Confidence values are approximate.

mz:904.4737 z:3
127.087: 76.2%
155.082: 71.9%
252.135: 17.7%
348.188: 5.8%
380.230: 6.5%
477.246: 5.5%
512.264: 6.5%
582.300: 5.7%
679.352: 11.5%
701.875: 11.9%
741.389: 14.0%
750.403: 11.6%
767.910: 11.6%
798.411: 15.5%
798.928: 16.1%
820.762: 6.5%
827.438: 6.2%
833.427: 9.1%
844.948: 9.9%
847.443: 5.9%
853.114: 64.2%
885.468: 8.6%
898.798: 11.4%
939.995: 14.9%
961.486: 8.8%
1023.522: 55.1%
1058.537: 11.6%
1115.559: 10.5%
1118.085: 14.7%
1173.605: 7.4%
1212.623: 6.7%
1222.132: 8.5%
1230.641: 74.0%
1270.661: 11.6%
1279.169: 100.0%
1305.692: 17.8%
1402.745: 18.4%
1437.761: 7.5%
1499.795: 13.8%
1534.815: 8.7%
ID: GPPPQGGNKPQGPPPPGKPQGPPAQGGSK
Confidence: 90%
Modifications: none
Chemical formula: C119H187N37O36
Theoretical neutral mass: 2710.3939 Da
Precursor error: +2.0 ppm
Share of listed intensity explained: 93%
Protein: Basic salivary proline-rich protein 1 (PRB1, P04280)
Residues: 303-331
Taxon: Homo sapiens
Observed mass: 2710.399 Da
Order not fixed by the main ion series: P4-Q5, G6-K9, P10-Q11, P16-K18, P19-Q20, P22-Q25, G26-K29
Interpreted peaks: {"y27²⁺": 1279.169, "a2": 127.087, "y26²⁺": 1230.641, "b2": 155.082, "y27³⁺": 853.114, "y11": 1023.522, "y15": 1402.745, "y14": 1305.692, "b3": 252.135, "y17²⁺": 798.928, "y9": 798.411, "y20²⁺": 939.995, "y24²⁺": 1118.085, "y8": 741.389, "y16": 1499.795, "y15²⁺": 701.875, "y27-NH3²⁺": 1270.661, "b11": 1058.537, "y16²⁺": 750.403, "prec-NH3³⁺": 898.798, "b12": 1115.559, "b18²⁺": 844.948, "b9": 833.427, "y28³⁺": 885.468, "y26-NH3²⁺": 1222.132, "b25-H2O²⁺": 1173.605, "b13": 1212.623, "y11²⁺": 512.264, "y26³⁺": 820.762, "internal PPGK": 380.230, "y18²⁺": 827.438, "y4": 348.188, "internal PQGGNK": 582.300, "b5": 477.246}

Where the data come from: Species of origin: Homo sapiens. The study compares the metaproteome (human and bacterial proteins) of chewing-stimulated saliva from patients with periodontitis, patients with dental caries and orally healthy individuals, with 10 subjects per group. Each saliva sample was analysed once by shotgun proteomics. Experimental condition: material: stimulated saliva; extract: LysC and trypsin digest; method: nano-LC C18 reversed phase, Q Exactive HF, top12 DDA HCD. Which fragmentation method? HCD.